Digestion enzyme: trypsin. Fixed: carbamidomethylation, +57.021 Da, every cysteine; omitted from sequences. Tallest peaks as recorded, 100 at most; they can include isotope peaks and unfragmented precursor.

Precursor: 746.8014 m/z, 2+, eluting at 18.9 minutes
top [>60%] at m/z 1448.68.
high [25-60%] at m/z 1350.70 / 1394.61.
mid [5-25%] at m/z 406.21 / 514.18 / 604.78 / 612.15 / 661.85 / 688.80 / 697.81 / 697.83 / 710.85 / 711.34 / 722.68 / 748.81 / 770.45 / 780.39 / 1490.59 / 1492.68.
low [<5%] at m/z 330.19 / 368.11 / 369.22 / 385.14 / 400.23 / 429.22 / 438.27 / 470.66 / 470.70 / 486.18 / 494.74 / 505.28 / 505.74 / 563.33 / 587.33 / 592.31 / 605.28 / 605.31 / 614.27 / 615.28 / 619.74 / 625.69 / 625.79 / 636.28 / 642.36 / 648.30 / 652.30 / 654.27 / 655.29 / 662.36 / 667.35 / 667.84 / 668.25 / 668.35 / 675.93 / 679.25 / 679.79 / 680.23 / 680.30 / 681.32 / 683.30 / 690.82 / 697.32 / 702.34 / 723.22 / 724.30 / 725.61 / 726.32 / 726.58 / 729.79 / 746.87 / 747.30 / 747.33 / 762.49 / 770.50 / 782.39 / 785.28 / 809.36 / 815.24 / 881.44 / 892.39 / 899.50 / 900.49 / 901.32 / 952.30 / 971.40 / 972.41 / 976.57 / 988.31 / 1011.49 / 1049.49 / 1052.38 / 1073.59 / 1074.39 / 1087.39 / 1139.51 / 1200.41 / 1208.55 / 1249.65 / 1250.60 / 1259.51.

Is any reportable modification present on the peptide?
Yes, this peptide carries phosphorylation on S3.

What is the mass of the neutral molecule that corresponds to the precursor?
1491.588 Da, which is the difference m/z − 1.00728 multiplied by 2.

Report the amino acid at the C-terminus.
Residue: lysine (K).

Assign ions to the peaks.
mz,ion
406.21,y3
505.28,y4
592.31,y5
780.39,y7
881.44,y8
505.74,y9++
1139.51,y10
612.15,b5
988.31,b9
1087.39,b10
1208.55,y11-H3PO4
604.78,y11-H3PO4++
514.18,b5-H3PO4
1200.41,b11-H2O
697.81,precursor-H3PO4++
605.28,y11-H3PO4++ iso1

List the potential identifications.
DAS(ph)EETSTSVMQK
Probability correct: 99%
Lower-ranked matches: none

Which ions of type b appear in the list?
b5, b9 and b10.

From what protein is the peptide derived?
Nonsense-mediated mRNA decay factor SMG9 (SMG9, Q9H0W8), residues 51 to 63.